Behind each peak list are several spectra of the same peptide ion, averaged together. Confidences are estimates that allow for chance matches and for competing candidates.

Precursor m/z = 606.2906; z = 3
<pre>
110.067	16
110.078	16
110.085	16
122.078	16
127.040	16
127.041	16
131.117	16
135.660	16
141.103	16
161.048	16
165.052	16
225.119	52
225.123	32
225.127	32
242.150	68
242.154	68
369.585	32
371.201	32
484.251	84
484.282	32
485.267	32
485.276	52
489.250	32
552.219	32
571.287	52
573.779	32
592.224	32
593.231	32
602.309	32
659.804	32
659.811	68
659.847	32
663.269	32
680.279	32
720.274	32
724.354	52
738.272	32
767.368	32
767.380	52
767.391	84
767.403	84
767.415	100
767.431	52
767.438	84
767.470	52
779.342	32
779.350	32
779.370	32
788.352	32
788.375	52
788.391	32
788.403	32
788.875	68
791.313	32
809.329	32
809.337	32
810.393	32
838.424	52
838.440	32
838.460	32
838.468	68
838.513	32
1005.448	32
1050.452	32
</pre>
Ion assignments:
484.251,y4+
767.403,y7+
242.150,b2+
659.811,y14++
571.287,y5+
225.123,b2-NH3+
371.201,b3+
573.779,y12++
602.309,y13++
779.350,y16-H2O++
788.352,y16++
838.440,y8+
1050.452,b11+
Rank 1: LQEQDGGGGHAPVSPPDR
Assignment confidence: 0.99
Other candidates: nothing close
PTMs: none
Theoretical neutral mass: 1815.8500 Da
Residues the ladder does not order: L1-Q2, G7-H10, P12-V13, P15-R18

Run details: Sample source (organism): Zea mays. Fragmentation | CID.